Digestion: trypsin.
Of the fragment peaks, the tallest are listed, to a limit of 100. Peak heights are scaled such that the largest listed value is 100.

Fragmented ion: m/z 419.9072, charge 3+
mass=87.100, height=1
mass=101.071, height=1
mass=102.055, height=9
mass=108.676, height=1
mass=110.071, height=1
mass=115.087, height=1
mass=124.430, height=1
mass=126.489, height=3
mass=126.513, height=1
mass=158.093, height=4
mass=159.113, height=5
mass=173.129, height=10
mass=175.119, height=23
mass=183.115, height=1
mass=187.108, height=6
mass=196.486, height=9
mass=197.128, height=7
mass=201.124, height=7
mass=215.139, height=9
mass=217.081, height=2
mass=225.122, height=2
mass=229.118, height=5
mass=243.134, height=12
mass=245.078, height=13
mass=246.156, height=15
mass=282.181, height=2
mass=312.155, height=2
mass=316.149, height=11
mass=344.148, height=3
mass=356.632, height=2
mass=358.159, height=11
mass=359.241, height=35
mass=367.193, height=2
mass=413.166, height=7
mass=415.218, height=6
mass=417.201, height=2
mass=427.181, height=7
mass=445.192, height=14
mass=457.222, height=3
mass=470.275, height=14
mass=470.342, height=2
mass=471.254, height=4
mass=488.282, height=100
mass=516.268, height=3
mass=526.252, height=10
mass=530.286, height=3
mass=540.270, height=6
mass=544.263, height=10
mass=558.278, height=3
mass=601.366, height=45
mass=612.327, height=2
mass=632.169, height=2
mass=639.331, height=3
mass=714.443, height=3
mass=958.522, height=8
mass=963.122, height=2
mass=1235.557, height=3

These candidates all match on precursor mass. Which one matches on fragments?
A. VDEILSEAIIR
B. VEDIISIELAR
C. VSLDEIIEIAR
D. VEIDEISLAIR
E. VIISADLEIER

Best fit: C
The number of matched b and y ions is 4 for A, 8 for B, 10 for C, 4 for D and 1 for E.

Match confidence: secure
Identified fragments: imm(E) (102.055), y1-NH3 (158.093), a2 (159.113), int SL-CO (173.129), y1 (175.119), b2 (187.108), int SL (201.124), int EI-CO (215.139), int DE-CO (217.081), int EI-H2O (225.122), int LD (229.118), int EI (243.134), int DE (245.078), y2 (246.156), b3-H2O (282.181), int SLD (316.149), int LDE (358.159), y3 (359.241), b4 (415.218), int SLDE (445.192), y4-H2O (470.275), y4-NH3 (471.254), y4 (488.282), a5 (516.268), b5-H2O (526.252), b5 (544.263), y5 (601.366), b6-H2O (639.331), y6 (714.443), y8 (958.522)